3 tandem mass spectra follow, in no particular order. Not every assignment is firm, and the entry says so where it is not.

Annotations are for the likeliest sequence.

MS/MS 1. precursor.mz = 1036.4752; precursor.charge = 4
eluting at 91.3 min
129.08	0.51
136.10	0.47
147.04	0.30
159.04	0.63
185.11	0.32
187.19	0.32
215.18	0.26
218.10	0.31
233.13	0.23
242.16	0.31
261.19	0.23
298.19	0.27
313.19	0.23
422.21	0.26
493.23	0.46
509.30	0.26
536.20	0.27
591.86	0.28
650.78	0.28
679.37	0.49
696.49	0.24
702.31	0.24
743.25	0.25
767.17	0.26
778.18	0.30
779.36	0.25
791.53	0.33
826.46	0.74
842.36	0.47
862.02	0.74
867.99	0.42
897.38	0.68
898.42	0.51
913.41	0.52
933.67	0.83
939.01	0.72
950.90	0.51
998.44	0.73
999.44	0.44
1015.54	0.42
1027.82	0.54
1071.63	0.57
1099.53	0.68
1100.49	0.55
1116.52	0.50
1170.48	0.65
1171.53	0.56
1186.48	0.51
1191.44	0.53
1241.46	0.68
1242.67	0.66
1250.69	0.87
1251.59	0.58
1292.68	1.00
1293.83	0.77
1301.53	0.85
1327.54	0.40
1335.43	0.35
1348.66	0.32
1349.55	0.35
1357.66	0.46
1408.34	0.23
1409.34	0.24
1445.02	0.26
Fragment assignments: y1 +K 147.04; y2 +A 218.10; y5 +SGM 493.23; y6 +W 679.37; y7 +F 826.46; y8 +A 897.38; y9 +T 998.44; y10 +T 1099.53; y11 +A 1170.48; y21+++ 743.25; b5 536.20; b22++ 1250.69; b23++ +T 1301.53; b23+++ 867.99; b24++ +I 1357.66; b25++ +T 1408.34; y1-H2O 129.08; y12 or b22-H2O++ 1241.46; Imm-W 159.04; y9 13C 999.44; y10 13C 1100.49; y11 13C 1171.53
Ranking:
- IGEVHDGAATM[+15.9949]DWMEQEQERGITITSAATTAFWSGMAK [55%]
- IGEVHDGAATMDWM[+15.9949]EQEQERGITITSAATTAFWSGMAK [35%]

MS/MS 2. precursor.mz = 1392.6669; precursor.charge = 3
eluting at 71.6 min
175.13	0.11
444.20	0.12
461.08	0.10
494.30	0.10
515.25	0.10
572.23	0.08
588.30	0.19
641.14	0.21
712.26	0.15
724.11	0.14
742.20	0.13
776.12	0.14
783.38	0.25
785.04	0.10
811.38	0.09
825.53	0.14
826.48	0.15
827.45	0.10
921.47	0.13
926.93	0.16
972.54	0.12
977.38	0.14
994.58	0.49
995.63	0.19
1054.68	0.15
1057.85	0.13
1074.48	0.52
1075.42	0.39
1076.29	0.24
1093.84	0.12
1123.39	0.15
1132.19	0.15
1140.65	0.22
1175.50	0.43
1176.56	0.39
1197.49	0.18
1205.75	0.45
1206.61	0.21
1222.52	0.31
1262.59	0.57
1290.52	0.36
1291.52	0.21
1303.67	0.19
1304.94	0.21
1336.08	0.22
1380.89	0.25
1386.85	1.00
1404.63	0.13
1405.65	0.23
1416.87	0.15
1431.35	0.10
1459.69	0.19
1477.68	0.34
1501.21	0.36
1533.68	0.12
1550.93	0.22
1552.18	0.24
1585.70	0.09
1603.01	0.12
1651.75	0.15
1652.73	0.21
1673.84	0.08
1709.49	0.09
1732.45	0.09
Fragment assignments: y1 +R 175.13; y4 +TSM 494.30; y5 +F 641.14; y6 +A 712.26; y7 +A 783.38; y9 +GH 977.38; y10 +P 1074.48; y11 +T 1175.50; y11++ 588.30; y12 +D 1290.52; y14++ +FL 776.12; y15 +T 1651.75; y15++ 826.48; y27++ 1477.68; y29++ +HI 1603.01; y38+++ 1336.08; b5 444.20; b6 +A 515.25; b7 +G 572.23; b9 +GI 742.20; b17++ 825.53; b29++ 1501.21; b30++ +T 1552.18; y14-NH3 1533.68; b24-H2O++ 1197.49; precursor-H2O+++ 1386.85; y10 13C 1075.42; y11 13C 1176.56; y12 13C 1291.52
Ranking:
- VASGEAGGITQHIGAYHVETDNGM[+15.9949]ITFLDTPGHAAFTSMR [90%]
Bonds covered: 19 of 39

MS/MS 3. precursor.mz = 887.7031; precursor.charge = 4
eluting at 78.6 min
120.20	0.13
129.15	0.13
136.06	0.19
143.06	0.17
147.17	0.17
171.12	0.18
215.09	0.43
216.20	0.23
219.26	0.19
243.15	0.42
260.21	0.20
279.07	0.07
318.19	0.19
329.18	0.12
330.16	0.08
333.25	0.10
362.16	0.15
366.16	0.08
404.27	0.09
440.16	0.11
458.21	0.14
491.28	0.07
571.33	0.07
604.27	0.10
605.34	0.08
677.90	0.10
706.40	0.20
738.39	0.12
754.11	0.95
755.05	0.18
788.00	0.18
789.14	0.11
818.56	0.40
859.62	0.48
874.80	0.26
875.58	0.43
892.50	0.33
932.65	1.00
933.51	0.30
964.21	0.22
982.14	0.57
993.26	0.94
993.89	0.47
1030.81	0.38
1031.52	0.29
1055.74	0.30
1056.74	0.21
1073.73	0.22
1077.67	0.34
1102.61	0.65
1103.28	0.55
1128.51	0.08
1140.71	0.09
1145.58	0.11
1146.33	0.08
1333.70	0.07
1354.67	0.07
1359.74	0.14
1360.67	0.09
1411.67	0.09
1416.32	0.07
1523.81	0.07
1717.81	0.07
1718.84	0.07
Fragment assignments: y1 +K 147.17; y2 +I 260.21; y9 892.50; y11 +HV 1128.51; y13 +PE 1354.67; y13++ 677.90; y14 +G 1411.67; y14++ 706.40; y15++ +Y 788.00; y27+++ 964.21; y28+++ +S 993.26; y30+++ +QI 1073.73; y31+++ +S 1102.61; y32++ +E 1717.81; b2 +LE 243.15; b4 +SQ 458.21; b5 +I 571.33; b16++ 874.80; y1-H2O 129.15; b4-H2O 440.16; a2 215.09; Imm-Y 136.06
Ranking:
- LESQISTLYGGRLAEEIIYGPEHVSTGASNDIK [90%]
Bonds covered: 14 of 32

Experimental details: Protease for the digest: trypsin. The instrument in this experiment was Orbitrap Fusion; ions were fragmented by HCD. Fragment m/z values are accurate only to about 0.5.